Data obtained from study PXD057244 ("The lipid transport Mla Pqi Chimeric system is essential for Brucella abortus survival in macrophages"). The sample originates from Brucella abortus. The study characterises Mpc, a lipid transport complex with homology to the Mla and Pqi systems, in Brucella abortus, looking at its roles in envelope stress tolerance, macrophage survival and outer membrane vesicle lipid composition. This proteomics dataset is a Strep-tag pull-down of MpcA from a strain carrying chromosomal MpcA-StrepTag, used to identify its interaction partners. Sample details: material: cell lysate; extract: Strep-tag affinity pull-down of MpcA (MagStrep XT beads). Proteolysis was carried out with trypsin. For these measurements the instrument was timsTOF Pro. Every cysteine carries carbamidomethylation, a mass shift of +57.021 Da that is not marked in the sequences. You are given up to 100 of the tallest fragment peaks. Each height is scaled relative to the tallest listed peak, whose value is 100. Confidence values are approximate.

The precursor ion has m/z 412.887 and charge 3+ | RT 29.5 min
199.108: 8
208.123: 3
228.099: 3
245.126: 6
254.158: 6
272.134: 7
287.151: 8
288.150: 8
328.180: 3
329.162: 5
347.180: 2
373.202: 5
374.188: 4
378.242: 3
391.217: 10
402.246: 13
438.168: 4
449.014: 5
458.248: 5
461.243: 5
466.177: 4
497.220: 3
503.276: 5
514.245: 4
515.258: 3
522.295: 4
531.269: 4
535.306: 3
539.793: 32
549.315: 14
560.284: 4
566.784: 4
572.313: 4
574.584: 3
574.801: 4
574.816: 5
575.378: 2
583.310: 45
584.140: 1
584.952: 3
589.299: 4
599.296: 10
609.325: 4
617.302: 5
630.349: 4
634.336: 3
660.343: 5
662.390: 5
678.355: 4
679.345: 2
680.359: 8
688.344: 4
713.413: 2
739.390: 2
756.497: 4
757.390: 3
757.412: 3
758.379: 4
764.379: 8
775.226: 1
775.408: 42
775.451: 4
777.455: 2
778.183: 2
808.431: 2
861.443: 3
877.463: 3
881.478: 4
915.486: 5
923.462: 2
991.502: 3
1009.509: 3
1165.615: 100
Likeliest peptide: ASFRPEFLNR
Conf.: 99%
Calculated monoisotopic mass: 1235.6411 Da
Matched intensity: 53%
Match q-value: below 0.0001
Protein: Chaperone protein ClpB (clpB, Q57B27)
Position in protein: 747-756
Precursor neutral mass: 1235.639 Da
Order taken from the database: F3-R4, L8-R10
Labelled peaks:
y2-NH3 272.134
y3 402.246
y8(2+) 539.793
y4 549.315
y9-NH3(2+) 574.801
y9(2+) 583.310
y5-H2O 660.343
y5 678.355
b6 688.344
y6-H2O 757.390
y6-NH3 758.379
y6 775.408
y9 1165.615